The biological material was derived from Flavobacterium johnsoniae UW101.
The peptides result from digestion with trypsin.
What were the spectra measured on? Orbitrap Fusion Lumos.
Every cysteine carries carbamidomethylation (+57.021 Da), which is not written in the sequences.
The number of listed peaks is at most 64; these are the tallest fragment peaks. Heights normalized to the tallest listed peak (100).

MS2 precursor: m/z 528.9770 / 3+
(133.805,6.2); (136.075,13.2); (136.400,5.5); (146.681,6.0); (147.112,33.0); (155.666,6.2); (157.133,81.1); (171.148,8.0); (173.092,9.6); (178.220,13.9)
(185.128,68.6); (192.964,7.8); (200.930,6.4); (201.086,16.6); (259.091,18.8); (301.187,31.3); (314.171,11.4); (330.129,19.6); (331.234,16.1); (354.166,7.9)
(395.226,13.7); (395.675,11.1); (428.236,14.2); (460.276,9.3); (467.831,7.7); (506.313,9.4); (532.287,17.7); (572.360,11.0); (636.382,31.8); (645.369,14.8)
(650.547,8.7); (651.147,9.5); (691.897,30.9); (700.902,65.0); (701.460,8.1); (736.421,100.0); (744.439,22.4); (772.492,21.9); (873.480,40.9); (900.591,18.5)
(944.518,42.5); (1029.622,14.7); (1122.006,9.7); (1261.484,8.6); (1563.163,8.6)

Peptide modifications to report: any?
None to report.

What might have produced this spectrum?
LAEEIEKAKIEALK - 99%

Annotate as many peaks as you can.
y1 147.112 | y3 331.234 | y4 460.276 | y6 701.460 | y7 772.492 | y8 900.591 | y9 1029.622 | y11^2+ 636.382 | y12^2+ 700.902 | y13^2+ 736.421 | b2 185.128 | b3 314.171 | y9-H2O^2+ 506.313 | y12-H2O^2+ 691.897 | a2 157.133 | internal AE-CO 173.092 | internal AE 201.086 | internal EE 259.091 | internal AEE 330.129
Likely co-fragmented peptide: IAEVLHFTK (2+), giving y3 395.226 | y4 532.287 | y5 645.369 | y6 744.439 | y7 873.480 | y8 944.518